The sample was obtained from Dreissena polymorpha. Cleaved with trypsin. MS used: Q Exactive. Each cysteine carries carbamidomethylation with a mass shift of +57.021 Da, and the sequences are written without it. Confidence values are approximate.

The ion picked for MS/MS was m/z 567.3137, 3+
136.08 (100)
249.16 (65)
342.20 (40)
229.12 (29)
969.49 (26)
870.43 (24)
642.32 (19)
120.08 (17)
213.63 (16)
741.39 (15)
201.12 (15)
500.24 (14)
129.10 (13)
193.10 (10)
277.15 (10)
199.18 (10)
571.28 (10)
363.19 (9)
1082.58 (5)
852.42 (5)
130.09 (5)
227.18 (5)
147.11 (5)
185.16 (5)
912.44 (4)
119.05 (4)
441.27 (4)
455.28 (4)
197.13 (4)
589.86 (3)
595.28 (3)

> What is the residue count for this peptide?
The peptide is 15 residues long.

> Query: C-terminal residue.
Residue: lysine (K).

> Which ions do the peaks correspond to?
147.11 (y1); 363.19 (y3); 500.24 (y4); 571.28 (y5); 642.32 (y6); 741.39 (y7); 870.43 (y8); 969.49 (y9); 1082.58 (y10); 277.15 (b2); 129.10 (y1-H2O); 130.09 (y1-NH3); 852.42 (y8-H2O); 249.16 (a2); 199.18 (int. IL-CO); 201.12 (int. LD-CO); 227.18 (int. IL); 229.12 (int. LD); 342.20 (int. ILD); 441.27 (int. DLLV); 455.28 (int. ILDL); 136.08 (Imm-Y)

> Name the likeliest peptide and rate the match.
YILDLLVEVAAHSEK - very strong

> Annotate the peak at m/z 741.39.
The ion at m/z 741.39 is y7, corresponding to the last 7 residues (VAAHSEK), charge 1+.

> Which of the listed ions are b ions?
b2.